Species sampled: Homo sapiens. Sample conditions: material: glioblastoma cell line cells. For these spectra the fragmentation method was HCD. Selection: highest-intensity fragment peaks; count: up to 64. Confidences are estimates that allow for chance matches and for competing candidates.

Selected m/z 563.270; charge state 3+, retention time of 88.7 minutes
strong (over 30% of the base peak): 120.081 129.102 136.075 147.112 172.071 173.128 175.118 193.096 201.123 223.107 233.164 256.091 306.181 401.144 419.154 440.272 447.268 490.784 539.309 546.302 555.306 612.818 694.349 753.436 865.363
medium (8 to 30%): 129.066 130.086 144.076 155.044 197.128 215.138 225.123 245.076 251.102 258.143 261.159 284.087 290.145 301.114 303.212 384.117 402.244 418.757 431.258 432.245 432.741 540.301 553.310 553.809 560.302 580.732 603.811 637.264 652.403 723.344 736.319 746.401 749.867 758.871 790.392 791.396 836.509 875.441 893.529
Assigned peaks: {"y1 +K": 147.112, "y2 +R": 303.212, "y3 +H": 440.272, "y7": 836.509, "y7 2+": 418.757, "y8 +G": 893.529, "y8 2+": 447.268, "y9 2+ +S": 490.784, "y10 2+ +E": 555.306, "y11 2+ +D": 612.818, "y12 2+ +Y": 694.349, "y13 2+ +E": 758.871, "b1 +[Carbamyl]-Q": 172.071, "b2 +E": 301.114, "y1-H2O": 129.102, "y1-NH3": 130.086, "y10-H2O 2+": 546.302, "y11-H2O 2+": 603.811, "y13-H2O 2+": 749.867, "b2-NH3": 284.087, "a1": 144.076, "immonium Y": 136.075}
Candidates, best first:
1. [Carbamyl]-QEYDESGPSIVHRK [secure]
Molecular formula: C71H110N22O26